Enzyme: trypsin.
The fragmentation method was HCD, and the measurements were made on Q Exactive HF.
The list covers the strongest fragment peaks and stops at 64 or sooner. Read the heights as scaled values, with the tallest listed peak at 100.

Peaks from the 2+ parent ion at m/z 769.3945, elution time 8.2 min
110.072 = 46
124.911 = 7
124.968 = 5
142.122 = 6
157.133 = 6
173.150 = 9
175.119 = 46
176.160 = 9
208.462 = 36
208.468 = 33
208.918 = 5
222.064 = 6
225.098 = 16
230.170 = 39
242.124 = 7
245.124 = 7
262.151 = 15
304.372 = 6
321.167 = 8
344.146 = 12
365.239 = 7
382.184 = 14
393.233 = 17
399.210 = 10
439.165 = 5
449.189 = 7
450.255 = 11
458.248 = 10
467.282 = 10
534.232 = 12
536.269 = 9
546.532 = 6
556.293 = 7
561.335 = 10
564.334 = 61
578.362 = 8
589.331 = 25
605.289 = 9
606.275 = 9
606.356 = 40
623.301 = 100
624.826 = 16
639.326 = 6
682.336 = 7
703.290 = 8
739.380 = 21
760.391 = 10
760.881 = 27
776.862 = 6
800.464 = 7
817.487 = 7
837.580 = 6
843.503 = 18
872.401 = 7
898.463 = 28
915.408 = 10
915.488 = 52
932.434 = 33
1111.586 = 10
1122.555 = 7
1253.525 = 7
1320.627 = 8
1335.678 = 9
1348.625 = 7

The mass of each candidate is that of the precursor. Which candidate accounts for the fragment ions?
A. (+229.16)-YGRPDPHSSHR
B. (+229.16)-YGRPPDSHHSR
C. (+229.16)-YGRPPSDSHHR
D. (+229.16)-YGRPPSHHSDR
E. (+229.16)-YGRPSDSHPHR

Option B, (+229.16)-YGRPPDSHHSR. Matched fragment ions of the b and y series: 10 for A, 13 for B, 8 for C, 8 for D and 6 for E.

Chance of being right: 99%
Matched peaks:
m/z 110.07: imm H
m/z 175.12: y1
m/z 225.10: int SH
m/z 230.17: tag ion
m/z 245.12: y2-NH3
m/z 262.15: y2
m/z 365.24: a1
m/z 382.18: y3-NH3
m/z 393.23: b1
m/z 399.21: y3
m/z 449.19: int SHHS
m/z 450.26: b2
m/z 458.25: b6^2
m/z 534.23: int PPDSH
m/z 536.27: y4
m/z 578.36: a3
m/z 589.33: b3-NH3
m/z 605.29: y5-H2O
m/z 606.28: y5-NH3
m/z 606.36: b3
m/z 623.30: y5
m/z 682.34: b10^2
m/z 760.39: precursor-H2O^2
m/z 760.88: precursor-NH3^2
m/z 800.46: b5
m/z 898.46: b6-NH3
m/z 915.41: y8-NH3
m/z 915.49: b6
m/z 932.43: y8
m/z 1122.56: b8-NH3